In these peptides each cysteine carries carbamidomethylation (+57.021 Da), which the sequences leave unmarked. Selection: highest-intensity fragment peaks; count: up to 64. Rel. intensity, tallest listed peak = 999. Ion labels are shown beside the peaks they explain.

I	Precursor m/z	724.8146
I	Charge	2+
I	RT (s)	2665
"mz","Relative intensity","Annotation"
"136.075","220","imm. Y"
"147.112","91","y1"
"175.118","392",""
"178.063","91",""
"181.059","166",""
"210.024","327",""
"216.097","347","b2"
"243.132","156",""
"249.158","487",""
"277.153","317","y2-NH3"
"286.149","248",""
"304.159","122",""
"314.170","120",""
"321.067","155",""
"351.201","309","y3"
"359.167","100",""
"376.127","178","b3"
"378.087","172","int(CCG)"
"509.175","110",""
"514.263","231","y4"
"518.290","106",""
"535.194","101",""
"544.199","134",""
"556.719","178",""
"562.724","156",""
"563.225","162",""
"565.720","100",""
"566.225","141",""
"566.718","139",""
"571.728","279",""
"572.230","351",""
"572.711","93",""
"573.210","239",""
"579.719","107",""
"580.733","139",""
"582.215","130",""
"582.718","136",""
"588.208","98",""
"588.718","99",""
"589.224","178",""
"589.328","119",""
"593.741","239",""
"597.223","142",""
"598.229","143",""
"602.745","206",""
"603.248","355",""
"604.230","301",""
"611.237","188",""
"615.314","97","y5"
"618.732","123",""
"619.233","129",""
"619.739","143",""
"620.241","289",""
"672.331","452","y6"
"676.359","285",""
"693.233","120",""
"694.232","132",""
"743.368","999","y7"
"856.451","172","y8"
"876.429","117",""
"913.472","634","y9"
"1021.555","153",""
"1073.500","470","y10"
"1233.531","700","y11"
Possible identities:
1. SQCCGIAGTYGFK: 99%
Modified residues: only the fixed ones
Elemental formula: C61H93N17O20S2
Precursor error: -5.4 ppm
Termini: one end was not made by the enzyme
Residues the ladder does not order: S1-Q2, G11-F12

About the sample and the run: Protein digestion was performed with trypsin. The instrument in this experiment was Orbitrap Fusion Lumos; ions were fragmented by HCD.